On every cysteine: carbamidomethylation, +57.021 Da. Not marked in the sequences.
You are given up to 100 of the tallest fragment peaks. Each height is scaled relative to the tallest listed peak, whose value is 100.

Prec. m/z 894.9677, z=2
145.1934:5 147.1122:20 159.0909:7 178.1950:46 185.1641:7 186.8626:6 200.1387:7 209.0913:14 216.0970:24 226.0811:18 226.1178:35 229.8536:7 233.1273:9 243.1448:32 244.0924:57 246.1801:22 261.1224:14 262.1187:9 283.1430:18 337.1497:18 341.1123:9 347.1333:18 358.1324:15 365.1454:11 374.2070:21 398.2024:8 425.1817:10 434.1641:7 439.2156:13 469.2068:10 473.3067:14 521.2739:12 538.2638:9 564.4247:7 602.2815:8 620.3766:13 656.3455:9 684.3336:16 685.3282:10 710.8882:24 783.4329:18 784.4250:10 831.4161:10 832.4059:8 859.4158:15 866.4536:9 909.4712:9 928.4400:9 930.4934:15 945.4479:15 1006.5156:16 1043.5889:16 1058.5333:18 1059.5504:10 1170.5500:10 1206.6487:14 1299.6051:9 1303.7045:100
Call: NENKPYLFYFNIVK, confident
Formula: C87H125N19O22
Calculated mass: 1787.9247 Da
Mass error: -2.1 ppm
Bond coverage: 11 of 13
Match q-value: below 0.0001
Species: Homo sapiens
Neutral mass: 1787.921 Da
Order not fixed by the main ion series: N1-E2, N11-I12
Labelled peaks: 147.1122 y1 | 216.0970 a2 | 226.0811 b2-H2O | 233.1273 internal PY-CO | 243.1448 internal NK | 244.0924 b2 | 246.1801 y2 | 261.1224 internal PY | 262.1187 internal FN | 341.1123 b3-NH3 | 358.1324 b3 | 374.2070 internal PYL | 425.1817 internal YFN | 469.2068 b4-NH3 | 473.3067 y4 | 521.2739 internal PYLF | 538.2638 internal YFNI | 620.3766 y5 | 684.3336 internal PYLFY | 783.4329 y6 | 859.4158 b7 | 930.4934 y7 | 1043.5889 y8 | 1206.6487 y9 | 1299.6051 b10-NH3 | 1303.7045 y10

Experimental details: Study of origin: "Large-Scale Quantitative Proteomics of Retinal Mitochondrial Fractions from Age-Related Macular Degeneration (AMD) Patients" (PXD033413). Sample origin: Homo sapiens. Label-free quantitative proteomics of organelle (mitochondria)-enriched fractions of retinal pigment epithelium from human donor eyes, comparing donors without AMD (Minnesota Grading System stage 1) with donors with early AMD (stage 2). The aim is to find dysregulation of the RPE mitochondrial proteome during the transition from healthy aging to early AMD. The sample: material: retinal pigment epithelium, organelle-enriched fraction; clinical group: no AMD (Minnesota Grading System stage 1). The enzyme used for digestion was trypsin. Mass spectrometer used: Orbitrap Fusion Lumos.